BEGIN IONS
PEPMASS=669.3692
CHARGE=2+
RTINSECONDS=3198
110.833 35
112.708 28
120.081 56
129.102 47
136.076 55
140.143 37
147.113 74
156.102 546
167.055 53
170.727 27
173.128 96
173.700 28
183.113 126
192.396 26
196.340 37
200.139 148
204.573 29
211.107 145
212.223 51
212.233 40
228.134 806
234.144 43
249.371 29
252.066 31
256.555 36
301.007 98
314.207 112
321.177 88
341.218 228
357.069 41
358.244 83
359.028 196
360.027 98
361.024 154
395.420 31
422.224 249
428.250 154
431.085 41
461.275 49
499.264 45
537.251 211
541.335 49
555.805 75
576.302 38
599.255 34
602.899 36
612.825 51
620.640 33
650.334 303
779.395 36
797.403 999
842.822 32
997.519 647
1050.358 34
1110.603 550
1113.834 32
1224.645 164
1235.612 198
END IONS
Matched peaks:
120.081 → F immonium
129.102 → y1-H2O
147.113 → y1
200.139 → a2
211.107 → b2-NH3
228.134 → b2
234.144 → y2
314.207 → int LK(lac)
321.177 → y3
341.218 → b3
422.224 → y4
428.250 → int NLK(lac)
461.275 → int LK(lac)F
499.264 → y8^2
537.251 → y5
541.335 → b4
555.805 → y9^2
576.302 → int K(lac)FID
612.825 → y10^2
650.334 → y6
779.395 → y7-H2O
797.403 → y7
997.519 → y8
1110.603 → y9
1224.645 → y10
Possible identities:
1) INLK(lac)FIDTSSK (fairly confident)
Modifications: lactylation on K4
Bonds covered: 10 of 10
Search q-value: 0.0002
Observed mass: 1336.724 Da

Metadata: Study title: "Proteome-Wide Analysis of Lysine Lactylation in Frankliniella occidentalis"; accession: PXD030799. The material is from Frankliniella sp. BIOUG14947-G11. Conditions of this sample: material: whole insect; extract: anti-lactyllysine immunoaffinity enrichment. The peptides result from digestion with trypsin. Acquired on Q Exactive HF with HCD.